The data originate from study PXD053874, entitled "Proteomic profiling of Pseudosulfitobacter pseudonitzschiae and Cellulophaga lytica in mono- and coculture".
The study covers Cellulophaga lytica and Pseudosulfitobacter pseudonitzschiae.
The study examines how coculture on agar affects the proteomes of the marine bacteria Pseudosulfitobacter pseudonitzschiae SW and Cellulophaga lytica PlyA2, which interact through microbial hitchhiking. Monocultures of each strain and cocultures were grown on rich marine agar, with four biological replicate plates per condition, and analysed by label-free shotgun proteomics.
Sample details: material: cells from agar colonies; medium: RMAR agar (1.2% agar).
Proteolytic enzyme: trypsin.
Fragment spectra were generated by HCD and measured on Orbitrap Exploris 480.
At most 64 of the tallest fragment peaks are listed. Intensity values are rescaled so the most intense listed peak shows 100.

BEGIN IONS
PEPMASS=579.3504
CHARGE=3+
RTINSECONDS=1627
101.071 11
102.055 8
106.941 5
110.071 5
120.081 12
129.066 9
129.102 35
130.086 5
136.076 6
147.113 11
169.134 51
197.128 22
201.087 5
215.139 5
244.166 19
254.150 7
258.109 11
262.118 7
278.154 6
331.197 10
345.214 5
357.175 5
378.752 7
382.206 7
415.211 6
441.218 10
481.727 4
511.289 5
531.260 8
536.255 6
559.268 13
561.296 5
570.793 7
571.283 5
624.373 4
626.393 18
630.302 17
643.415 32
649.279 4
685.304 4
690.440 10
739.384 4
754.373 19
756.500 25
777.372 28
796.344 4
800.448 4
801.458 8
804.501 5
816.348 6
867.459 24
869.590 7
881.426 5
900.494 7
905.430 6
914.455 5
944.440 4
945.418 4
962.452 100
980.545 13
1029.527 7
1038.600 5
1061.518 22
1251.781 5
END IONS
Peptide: GAEVKPGDILIGKITPK (99%)
Mods: none
Monoisotopic mass: 1735.0244 Da
Mass error: +2.9 ppm
Explained intensity: 38%
Cleavages seen: 11 of 16
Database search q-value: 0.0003
Species: Cellulophaga lytica
Specificity: one end was not made by the enzyme
Order not fixed by the main ion series: G1-A2, P6-D8, G12-I14
Identified fragments: 147.113: y1; 244.166: y2; 345.214: y3; 643.415: y6; 756.500: y7; 378.752: y7++; 869.590: y8; 1251.781: y12; 626.393: y12++; 690.440: y13++; 804.501: y15++; 129.066: b2; 258.109: b3; 357.175: b4; 754.373: b8; 867.459: b9; 980.545: b10; 129.102: y1-H2O; 130.086: y1-NH3; 101.071: a2; 102.055: Imm-E